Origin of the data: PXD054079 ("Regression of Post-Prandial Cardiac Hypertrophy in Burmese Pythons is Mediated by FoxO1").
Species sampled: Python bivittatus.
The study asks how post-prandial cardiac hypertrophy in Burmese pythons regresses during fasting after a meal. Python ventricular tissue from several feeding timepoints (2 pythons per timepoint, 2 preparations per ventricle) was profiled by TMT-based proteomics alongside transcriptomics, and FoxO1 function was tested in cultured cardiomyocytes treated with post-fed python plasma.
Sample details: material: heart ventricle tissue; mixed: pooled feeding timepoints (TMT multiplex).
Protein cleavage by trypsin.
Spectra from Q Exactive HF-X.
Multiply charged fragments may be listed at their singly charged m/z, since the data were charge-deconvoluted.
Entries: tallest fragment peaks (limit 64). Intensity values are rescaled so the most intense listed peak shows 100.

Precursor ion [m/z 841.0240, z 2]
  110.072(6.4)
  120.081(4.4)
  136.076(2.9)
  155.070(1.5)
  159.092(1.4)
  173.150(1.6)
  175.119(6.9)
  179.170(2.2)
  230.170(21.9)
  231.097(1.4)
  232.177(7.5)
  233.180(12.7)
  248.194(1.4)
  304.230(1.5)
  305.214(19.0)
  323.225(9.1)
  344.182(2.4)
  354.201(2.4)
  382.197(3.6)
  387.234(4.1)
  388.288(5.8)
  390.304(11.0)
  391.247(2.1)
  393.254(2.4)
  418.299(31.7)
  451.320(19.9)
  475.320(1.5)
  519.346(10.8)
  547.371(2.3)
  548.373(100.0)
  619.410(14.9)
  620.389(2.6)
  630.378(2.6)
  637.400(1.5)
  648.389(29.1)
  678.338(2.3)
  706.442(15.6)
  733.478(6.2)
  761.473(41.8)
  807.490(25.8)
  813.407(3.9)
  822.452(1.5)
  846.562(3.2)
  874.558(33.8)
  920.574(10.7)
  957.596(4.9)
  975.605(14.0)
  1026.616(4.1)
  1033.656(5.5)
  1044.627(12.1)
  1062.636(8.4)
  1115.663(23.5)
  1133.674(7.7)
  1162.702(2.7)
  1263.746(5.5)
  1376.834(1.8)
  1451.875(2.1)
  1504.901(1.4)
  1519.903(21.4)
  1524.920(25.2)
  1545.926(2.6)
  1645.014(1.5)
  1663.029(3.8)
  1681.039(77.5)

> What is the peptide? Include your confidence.
1. [TMTpro]-LTELITSAPK[TMTpro]	0.99

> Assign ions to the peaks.
231.097 is internal-TE, 305.214 is intact tag, 344.182 is internal-TEL, 390.304 is a1, 418.299 is b1, 451.320 is y1, 519.346 is b2, 548.373 is y2, 619.410 is y3, 620.389 is a3, 630.378 is b3-H2O, 648.389 is b3, 706.442 is y4, 733.478 is a4, 761.473 is b4, 807.490 is y5, 846.562 is a5, 874.558 is b5, 920.574 is y6, 957.596 is b6-H2O, 975.605 is b6, 1033.656 is y7, 1044.627 is b7-H2O, 1062.636 is b7, 1115.663 is b8-H2O, 1133.674 is b8, 1162.702 is y8, 1263.746 is y9, 1681.039 is prec

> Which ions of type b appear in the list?
b1, b2, b3, b4, b5, b6, b7 and b8.

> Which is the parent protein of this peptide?
Ribosome quality control complex subunit NEMF (NEMF, A0A9F2KWQ3), residues 170 to 179.